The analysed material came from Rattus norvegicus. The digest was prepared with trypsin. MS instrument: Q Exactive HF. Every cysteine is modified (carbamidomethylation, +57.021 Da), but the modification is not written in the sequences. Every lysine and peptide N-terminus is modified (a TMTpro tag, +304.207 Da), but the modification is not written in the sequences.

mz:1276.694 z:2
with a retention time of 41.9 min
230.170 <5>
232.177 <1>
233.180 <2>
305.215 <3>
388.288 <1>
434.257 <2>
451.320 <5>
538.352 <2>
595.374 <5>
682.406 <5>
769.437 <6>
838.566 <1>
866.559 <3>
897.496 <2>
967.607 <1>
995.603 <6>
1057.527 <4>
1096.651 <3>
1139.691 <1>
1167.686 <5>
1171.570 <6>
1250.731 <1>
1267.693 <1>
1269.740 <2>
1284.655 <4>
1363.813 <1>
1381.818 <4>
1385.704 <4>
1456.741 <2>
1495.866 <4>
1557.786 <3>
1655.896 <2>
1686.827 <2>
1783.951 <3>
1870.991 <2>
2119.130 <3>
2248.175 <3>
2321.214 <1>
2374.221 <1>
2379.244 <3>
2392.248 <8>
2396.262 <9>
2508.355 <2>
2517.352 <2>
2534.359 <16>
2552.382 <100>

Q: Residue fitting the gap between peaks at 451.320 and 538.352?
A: A difference of 87.032 is observed; it matches serine (S), residue mass 87.032.

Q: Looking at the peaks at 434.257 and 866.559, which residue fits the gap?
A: Observed difference: 432.302. Matching residue: lysine (K) with a TMTpro tag. Residue mass: 432.302.

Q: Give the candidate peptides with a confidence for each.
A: EKETATLNCQSSGSK, probability 99%

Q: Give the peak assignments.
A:
2552.382 parent
1171.570 y8
769.437 y5
995.603 b3
1167.686 b5
451.320 y1
595.374 y3
682.406 y4
1381.818 b7
1495.866 b8
1057.527 y7
1385.704 y10
1284.655 y9
866.559 b2
2119.130 y14
1096.651 b4
1783.951 b10
1557.786 y12
305.215 cleaved tag
1456.741 y11
538.352 y2
897.496 y6
434.257 b1
1870.991 b11
1655.896 b9
1686.827 y13
1363.813 b7-H2O
1139.691 a5
1250.731 b6-H2O
838.566 a2
1267.693 parent-H2O++
967.607 a3

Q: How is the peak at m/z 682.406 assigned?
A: The peak at m/z 682.406 is the ion y4, which here means the last 4 residues (SGSK), charge 1+.

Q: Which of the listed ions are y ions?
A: y1, y2, y3, y4, y5, y6, y7, y8, y9, y10, y11, y12, y13 and y14.